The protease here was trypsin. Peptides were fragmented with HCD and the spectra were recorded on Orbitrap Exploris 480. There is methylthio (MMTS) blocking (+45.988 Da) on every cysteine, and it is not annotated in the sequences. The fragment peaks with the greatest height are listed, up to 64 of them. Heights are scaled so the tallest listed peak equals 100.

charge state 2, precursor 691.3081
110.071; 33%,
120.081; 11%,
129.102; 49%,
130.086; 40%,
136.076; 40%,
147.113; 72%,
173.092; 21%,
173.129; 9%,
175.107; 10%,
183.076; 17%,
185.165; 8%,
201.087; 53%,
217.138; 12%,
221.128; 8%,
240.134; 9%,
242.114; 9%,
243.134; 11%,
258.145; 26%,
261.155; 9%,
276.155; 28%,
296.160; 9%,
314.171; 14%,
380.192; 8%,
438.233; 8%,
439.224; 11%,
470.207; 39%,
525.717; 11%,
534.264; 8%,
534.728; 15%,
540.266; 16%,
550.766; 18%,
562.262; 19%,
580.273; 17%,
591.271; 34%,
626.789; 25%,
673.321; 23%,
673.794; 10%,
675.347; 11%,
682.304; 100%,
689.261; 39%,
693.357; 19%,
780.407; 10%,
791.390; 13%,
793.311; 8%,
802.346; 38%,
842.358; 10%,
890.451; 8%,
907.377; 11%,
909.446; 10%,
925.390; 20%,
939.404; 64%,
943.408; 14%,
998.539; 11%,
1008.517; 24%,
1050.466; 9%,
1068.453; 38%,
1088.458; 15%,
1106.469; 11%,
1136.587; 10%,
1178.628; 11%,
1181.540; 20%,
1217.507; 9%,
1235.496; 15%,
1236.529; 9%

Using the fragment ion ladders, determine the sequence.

The neutral mass calculated from the precursor m/z 691.3081 and charge 2+ is 1380.602 Da.

We read the y series from the C-terminus, starting from water plus a proton (19.018):
y1 147.113: +128.095 = K
y2 276.155: +129.042 = E
y3 439.224: +163.069 = Y
y4 540.266: +101.042 = T
y5 689.261: +148.995 = C(+45.99)
y6 802.346: +113.085 = L/I
y7 939.404: +137.058 = H
y8 1068.453: +129.049 = E
y9 1181.540: +113.087 = L/I
From the last y ion to the intact peptide (MH+): 200.07 = a gap that may be A + E (this step gives no order)

Stepping through the b ions from the N-terminus, beginning from a proton (1.007):
b2 201.087: +200.080 = a gap that may be A + E (this step gives no order)
b3 314.171: +113.084 = L/I
b5 580.273: +266.102 = a gap that may be E + H (this step gives no order)
b6 693.357: +113.084 = L/I
b7 842.358: +149.001 = C(+45.99)
b8 943.408: +101.050 = T
b9 1106.469: +163.061 = Y
b10 1235.496: +129.027 = E
Interval from the last b ion to the full peptide (MH+ less H2O): 128.10 = K

These singly charged ions give only part of the sequence: <200.080>LEHLCTYEK. Each L may be isoleucine.

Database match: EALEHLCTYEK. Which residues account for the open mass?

The gap of 200.080 is EA, calculated 200.080.
Total: 1380.605 Da calculated, 1380.602 Da from the precursor.

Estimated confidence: secure
Fragment matches:
- imm(H), 110.071
- y1-H2O, 129.102
- y1-NH3, 130.086
- imm(Y), 136.076
- y1, 147.113
- a2, 173.092
- b2-H2O, 183.076
- b2, 201.087
- LE internal, 243.134
- y2-H2O, 258.145
- y2, 276.155
- b3-H2O, 296.160
- b3, 314.171
- LEH internal, 380.192
- y3, 439.224
- y7²⁺, 470.207
- y8-H2O²⁺, 525.717
- y8²⁺, 534.728
- y4, 540.266
- b5-H2O, 562.262
- b5, 580.273
- y9²⁺, 591.271
- y10²⁺, 626.789
- b6-H2O, 675.347
- precursor-H2O²⁺, 682.304
- y5, 689.261
- b6, 693.357
- y6, 802.346
- b7, 842.358
- b8-H2O, 925.390
- y7, 939.404
- b8, 943.408
- y8, 1068.453
- b9-H2O, 1088.458
- b9, 1106.469
- y9, 1181.540
- b10-H2O, 1217.507
- b10, 1235.496